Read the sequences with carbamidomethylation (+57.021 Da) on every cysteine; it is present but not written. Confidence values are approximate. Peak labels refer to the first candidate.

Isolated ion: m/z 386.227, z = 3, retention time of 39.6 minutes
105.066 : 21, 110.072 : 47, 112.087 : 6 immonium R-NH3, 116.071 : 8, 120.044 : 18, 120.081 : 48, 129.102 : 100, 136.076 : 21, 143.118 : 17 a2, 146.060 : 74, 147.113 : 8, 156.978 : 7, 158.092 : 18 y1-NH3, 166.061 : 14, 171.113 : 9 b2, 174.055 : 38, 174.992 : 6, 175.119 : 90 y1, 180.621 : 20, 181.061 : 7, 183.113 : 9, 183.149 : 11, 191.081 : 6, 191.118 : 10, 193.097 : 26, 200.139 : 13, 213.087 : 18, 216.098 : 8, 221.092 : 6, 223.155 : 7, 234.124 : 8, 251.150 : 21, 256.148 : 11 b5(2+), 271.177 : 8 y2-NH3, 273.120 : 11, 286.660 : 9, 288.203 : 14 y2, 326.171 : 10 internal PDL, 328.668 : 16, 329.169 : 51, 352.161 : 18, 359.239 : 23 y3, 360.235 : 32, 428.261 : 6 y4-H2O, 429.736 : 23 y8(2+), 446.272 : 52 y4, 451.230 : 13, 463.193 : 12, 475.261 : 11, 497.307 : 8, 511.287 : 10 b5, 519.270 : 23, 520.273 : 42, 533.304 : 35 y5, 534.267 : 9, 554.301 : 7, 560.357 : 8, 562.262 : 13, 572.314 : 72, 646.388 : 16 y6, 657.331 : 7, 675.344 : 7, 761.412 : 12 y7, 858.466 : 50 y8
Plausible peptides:
- VAKPDLSSALR (99%)
Chemical formula: C50H89N15O16; Monoisotopic mass: 1155.6612 Da; Intensity explained: 30%; Backbone bonds with an ion: 9 of 10; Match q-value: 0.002; Neutral mass: 1155.659 Da; Peptide ends: one end was not made by the enzyme; Order taken from the database: V1-A2

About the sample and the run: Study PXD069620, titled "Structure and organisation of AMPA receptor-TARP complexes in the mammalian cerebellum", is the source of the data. The sample derives from Sus scrofa domesticus. Conditions of this sample: material: cerebellar synaptosome AMPA receptor complexes; treatment: GluA4 nanobody (Nb74) pull-down. The proteins underwent trypsin digestion. The spectra come from Q Exactive Plus, and fragmentation was by HCD.